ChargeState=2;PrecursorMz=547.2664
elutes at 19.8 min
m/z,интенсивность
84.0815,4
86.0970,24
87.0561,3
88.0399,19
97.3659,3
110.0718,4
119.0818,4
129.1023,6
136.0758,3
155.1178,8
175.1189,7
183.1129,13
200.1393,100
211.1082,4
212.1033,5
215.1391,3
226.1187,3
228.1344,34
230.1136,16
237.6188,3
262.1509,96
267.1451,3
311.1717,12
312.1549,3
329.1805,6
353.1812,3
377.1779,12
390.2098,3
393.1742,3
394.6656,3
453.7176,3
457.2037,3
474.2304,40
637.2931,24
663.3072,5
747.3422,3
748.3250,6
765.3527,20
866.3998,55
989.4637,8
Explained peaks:
86.0970  immonium L/I
87.0561  a1
136.0758  immonium Y
175.1189  y1
200.1393  a2
211.1082  b2-NH3
212.1033  int TQ-H2O
215.1391  int LT
228.1344  b2
230.1136  int TQ
237.6188  y4++
262.1509  y2
311.1717  b3-H2O
312.1549  b3-NH3
329.1805  b3
377.1779  y3
393.1742  int TQY
457.2037  y4-NH3
474.2304  y4
637.2931  y5
747.3422  y6-H2O
748.3250  y6-NH3
765.3527  y6
866.3998  y7
Rank 1: NLTQYPN[Deamidated]SR - near certain
Monoisotopic mass: 1092.5200 Da | Cleavages seen: 7 of 8 | Protein match: OmpA/MotB domain protein (Pden_2875, A1B615) | Species: Paracoccus denitrificans | Observed mass: 1092.518 Da

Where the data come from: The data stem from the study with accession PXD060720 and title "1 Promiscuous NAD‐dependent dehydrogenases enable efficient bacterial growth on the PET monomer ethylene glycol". organism=Paracoccus denitrificans SD1. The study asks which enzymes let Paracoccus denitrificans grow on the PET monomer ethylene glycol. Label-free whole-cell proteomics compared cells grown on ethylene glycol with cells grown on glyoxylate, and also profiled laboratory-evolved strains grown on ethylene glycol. Sample conditions: material: cells. Digestion: trypsin. Acquisition details: instrument Orbitrap Exploris 480, fragmentation HCD.